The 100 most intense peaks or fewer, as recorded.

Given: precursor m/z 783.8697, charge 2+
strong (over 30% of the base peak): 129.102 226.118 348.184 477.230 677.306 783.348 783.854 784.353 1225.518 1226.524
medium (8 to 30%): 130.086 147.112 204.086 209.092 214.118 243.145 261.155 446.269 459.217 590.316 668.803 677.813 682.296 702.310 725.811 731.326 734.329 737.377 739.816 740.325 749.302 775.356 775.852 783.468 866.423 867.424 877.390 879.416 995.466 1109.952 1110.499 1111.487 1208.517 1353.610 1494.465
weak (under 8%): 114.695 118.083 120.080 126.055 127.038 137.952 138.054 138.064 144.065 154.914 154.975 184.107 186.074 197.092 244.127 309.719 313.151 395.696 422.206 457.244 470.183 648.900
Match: VNKDDEEFIESNK
Posterior probability: 0.99
Alternatives: nothing close
Chemical formula: C66H103N17O27 | Theoretical neutral mass: 1565.7209 Da | Precursor mass error: +2.5 ppm | Bond coverage: 12 of 12 | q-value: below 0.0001 | From protein: Ceruloplasmin (CP, P00450) | Observed mass: 1565.725 Da | Order not fixed by the main ion series: none
Marked peaks: {"129.102": "y1-18", "1225.518": "y10", "477.230": "y4", "348.184": "y3", "677.306": "y11(2+)", "1226.524": "y10 isotope", "677.813": "y11(2+) isotope", "261.155": "y2", "775.356": "precursor-17(2+)", "590.316": "y5", "775.852": "precursor-17(2+) isotope", "147.112": "y1", "1110.499": "y9", "243.145": "y2-18", "1353.610": "y11", "734.329": "y12(2+)", "995.466": "y8", "214.118": "b2", "867.424": "y7 isotope", "737.377": "y6", "866.423": "y7", "459.217": "y4-18", "725.811": "y12-17(2+)", "668.803": "y11-17(2+)", "702.310": "b12-17(2+)", "130.086": "y1-17", "197.092": "b2-17", "457.244": "b4", "244.127": "y2-17", "120.080": "immonium F"}

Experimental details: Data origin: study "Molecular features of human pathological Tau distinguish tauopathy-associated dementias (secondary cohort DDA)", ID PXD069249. The sample was prepared from Homo sapiens. Conditions of this sample: material: brain tissue, Brodmann area 39; extract: sarkosyl-insoluble fraction; clinical group: progressive supranuclear palsy. enzyme=trypsin. Precursors were fragmented using HCD; instrument: Q Exactive HF.